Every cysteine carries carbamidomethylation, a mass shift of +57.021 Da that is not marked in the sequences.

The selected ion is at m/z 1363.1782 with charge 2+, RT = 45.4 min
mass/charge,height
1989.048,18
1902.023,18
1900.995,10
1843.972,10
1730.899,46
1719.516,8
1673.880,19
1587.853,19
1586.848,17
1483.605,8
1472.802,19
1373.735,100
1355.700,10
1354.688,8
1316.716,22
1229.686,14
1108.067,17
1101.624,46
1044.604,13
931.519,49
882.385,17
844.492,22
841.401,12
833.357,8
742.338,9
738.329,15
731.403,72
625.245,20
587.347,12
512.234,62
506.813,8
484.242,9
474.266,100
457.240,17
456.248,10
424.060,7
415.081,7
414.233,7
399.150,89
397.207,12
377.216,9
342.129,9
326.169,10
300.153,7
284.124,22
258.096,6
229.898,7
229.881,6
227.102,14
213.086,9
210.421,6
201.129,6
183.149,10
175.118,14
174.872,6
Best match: IPDADPESGLGSNVGSQGLSIGSLPTTR
Est. probability: 0.99
Modifications: none
Formula: C114H189N33O44
Error: -5.4 ppm
Matched intensity: 83%
Bond coverage: 22 of 27
Protein's organism: Flavobacterium johnsoniae
Precursor neutral mass: 2724.342 Da
Peak labels: 175.118 y1; 377.216 y3; 474.266 y4; 587.347 y5; 731.403 y7; 844.492 y8; 931.519 y9; 1044.604 y10; 1101.624 y11; 1229.686 y12; 1316.716 y13; 1373.735 y14; 1472.802 y15; 1586.848 y16; 1673.880 y17; 1730.899 y18; 1843.972 y19; 1900.995 y20; 326.169 b3; 397.207 b4; 512.234 b5; 738.329 b7; 882.385 b9; 457.240 y4-NH3; 183.149 a2; 484.242 a5; 213.086 internal PD; 227.102 internal PE; 284.124 internal PDA; 300.153 internal PTT; 342.129 internal DPE; 399.150 internal PDAD; 625.245 internal PDADPE; 1587.853 y16 iso1

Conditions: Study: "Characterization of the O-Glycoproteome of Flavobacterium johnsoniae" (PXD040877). The analysed material came from Flavobacterium johnsoniae UW101. The peptides result from digestion with trypsin. Measurements were performed with Orbitrap Fusion Lumos as the instrument.